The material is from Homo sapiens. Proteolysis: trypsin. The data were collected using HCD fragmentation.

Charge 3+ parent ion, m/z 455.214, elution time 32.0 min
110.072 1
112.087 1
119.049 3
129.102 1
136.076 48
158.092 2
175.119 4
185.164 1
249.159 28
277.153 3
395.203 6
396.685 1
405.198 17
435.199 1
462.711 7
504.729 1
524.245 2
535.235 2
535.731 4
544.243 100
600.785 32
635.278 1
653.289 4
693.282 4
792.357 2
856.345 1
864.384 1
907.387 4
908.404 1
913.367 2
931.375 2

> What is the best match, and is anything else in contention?
YIYN[+0.9840]REEYGR
Match confidence: 0.99

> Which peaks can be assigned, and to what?
ion	m/z
y1	175.12
y3	395.20
y4	524.25
y5	653.29
y6++	405.20
y7++	462.71
y8++	544.24
y9++	600.79
b2	277.15
y1-NH3	158.09
y5-H2O	635.28
y6-NH3	792.36
y6-NH3++	396.69
y7-NH3	907.39
y8-H2O++	535.24
y8-NH3++	535.73
a2	249.16
int. YN[+0.9840]R	435.20
Imm-R-NH3	112.09
Imm-Y	136.08

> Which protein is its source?
HLA class II histocompatibility antigen, DQ beta 2 chain (HLA-DQB2, P05538), residues 62 to 71.

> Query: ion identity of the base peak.
The ion y8++ accounts for m/z 544.243: the last 8 residues (YNREEYGR), charge 2+.

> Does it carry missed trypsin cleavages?
Cleavage was missed after R5, for a total of 1.